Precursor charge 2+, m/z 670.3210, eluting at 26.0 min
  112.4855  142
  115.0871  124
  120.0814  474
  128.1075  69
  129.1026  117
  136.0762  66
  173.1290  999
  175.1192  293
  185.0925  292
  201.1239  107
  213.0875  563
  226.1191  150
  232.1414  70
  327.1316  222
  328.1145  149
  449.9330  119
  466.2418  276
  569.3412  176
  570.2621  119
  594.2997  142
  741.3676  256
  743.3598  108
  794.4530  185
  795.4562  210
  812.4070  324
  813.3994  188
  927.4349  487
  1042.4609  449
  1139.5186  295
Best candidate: SIPDN[+0.9840]AFQSFGR (98%)
PTMs: deamidation on N5
Monoisotopic mass: 1338.6204 Da
Error: +5.2 ppm
Bonds covered: 9 of 11
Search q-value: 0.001
Species: Homo sapiens
Observed mass: 1338.627 Da
Residues the ladder does not order: S1-I2, S9-F10
Fragment ions:
  112.4855  142 [unknown]
  115.0871  124 [unknown]
  120.0814  474 [F immonium]
  128.1075  69 [unknown]
  129.1026  117 [unknown]
  136.0762  66 [unknown]
  173.1290  999 [a2]
  175.1192  293 [y1]
  185.0925  292 [int PD-CO]
  201.1239  107 [b2]
  213.0875  563 [int PD]
  226.1191  150 [unknown]
  232.1414  70 [y2]
  327.1316  222 [unknown]
  328.1145  149 [int PDN[+0.9840]]
  449.9330  119 [unknown]
  466.2418  276 [y4]
  569.3412  176 [unknown]
  570.2621  119 [y10^2]
  594.2997  142 [y5]
  741.3676  256 [y6]
  743.3598  108 [unknown]
  794.4530  185 [unknown]
  795.4562  210 [unknown]
  812.4070  324 [y7]
  813.3994  188 [unknown]
  927.4349  487 [y8]
  1042.4609  449 [y9]
  1139.5186  295 [y10]

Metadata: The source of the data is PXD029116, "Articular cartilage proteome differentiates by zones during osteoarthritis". The analysed material came from Homo sapiens. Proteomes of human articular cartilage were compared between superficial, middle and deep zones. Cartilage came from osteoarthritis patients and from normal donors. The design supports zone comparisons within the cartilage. Experimental condition: material: articular cartilage; extract: deep zone. The sample was digested using trypsin. The spectra were recorded on Q Exactive.